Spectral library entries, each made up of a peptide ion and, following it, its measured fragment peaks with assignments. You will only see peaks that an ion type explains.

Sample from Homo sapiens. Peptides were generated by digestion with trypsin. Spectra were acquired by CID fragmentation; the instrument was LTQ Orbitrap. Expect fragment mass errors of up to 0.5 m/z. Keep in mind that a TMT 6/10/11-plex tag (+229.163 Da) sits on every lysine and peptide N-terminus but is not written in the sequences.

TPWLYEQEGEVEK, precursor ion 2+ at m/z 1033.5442
add_peak(331.18, 43) "b1"
add_peak(376.15, 35) "y1"
add_peak(505.22, 44) "y2"
add_peak(604.23, 65) "y3"
add_peak(605.25, 14) "y3 13C"
add_peak(614.34, 49) "b3"
add_peak(615.48, 26) "b3 13C"
add_peak(727.37, 58) "b4"
add_peak(728.17, 29) "b4 13C"
add_peak(790.48, 100) "y5"
add_peak(791.36, 45) "y5 13C"
add_peak(890.42, 35) "b5"
add_peak(919.32, 49) "y6"
add_peak(920.27, 18) "y6 13C"
add_peak(1002.47, 17) "b6-NH3"
add_peak(1019.51, 40) "b6"
add_peak(1020.63, 32) "b6 13C"
add_peak(1047.40, 33) "y7"
add_peak(1048.58, 20) "y7 13C"
add_peak(1147.42, 13) "b7"
add_peak(1158.51, 21) "y8-H2O"
add_peak(1176.47, 51) "y8"
add_peak(1276.73, 46) "b8"
add_peak(1339.60, 69) "y9"
add_peak(1452.68, 39) "y10"
add_peak(1462.71, 29) "b10"
add_peak(1690.64, 15) "b12"
add_peak(1735.80, 45) "y12"
Chance of being right: 99%

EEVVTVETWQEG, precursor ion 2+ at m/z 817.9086
add_peak(315.11, 10) "y3-H2O"
add_peak(333.10, 8) "y3"
add_peak(488.17, 4) "b2"
add_peak(519.10, 3) "y4"
add_peak(587.18, 10) "b3"
add_peak(620.18, 14) "y5"
add_peak(686.32, 27) "b4"
add_peak(687.49, 4) "b4 13C"
add_peak(749.23, 58) "y6"
add_peak(750.34, 7) "y6 13C"
add_peak(787.28, 14) "b5"
add_peak(788.26, 3) "b5 13C"
add_peak(808.92, 12) "precursor-H2O^2"
add_peak(868.39, 5) "b6-H2O"
add_peak(886.46, 100) "b6"
add_peak(949.30, 25) "y8"
add_peak(950.30, 4) "y8 13C"
add_peak(1015.43, 33) "b7"
add_peak(1016.33, 5) "b7 13C"
add_peak(1116.59, 23) "b8"
add_peak(1117.48, 4) "b8 13C"
add_peak(1276.49, 2) "y11"
add_peak(1284.53, 9) "b9-H2O"
add_peak(1285.61, 3) "b9-H2O 13C"
add_peak(1302.60, 30) "b9"
add_peak(1303.59, 8) "b9 13C"
add_peak(1430.57, 4) "b10"
Chance of being right: 99%

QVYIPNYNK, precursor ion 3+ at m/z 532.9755
add_peak(327.30, 3) "y3^2"
add_peak(367.33, 4) "b4^2"
add_peak(376.35, 5) "y1"
add_peak(415.80, 3) "b5^2"
add_peak(432.91, 100) "y5^2"
add_peak(472.81, 4) "b6^2"
add_peak(489.23, 3) "y6^2"
add_peak(490.31, 14) "y2"
add_peak(491.34, 2) "y2 13C"
add_peak(527.19, 4) "precursor-H2O^3"
add_peak(554.45, 20) "b7^2"
add_peak(653.37, 4) "y3"
add_peak(654.45, 1) "y3 13C"
add_peak(733.38, 60) "b4"
add_peak(734.52, 19) "b4 13C"
add_peak(767.53, 2) "y4"
add_peak(864.41, 5) "y5"
add_peak(865.42, 2) "y5 13C"
add_peak(944.49, 4) "b6"
add_peak(945.58, 2) "b6 13C"
Chance of being right: 99%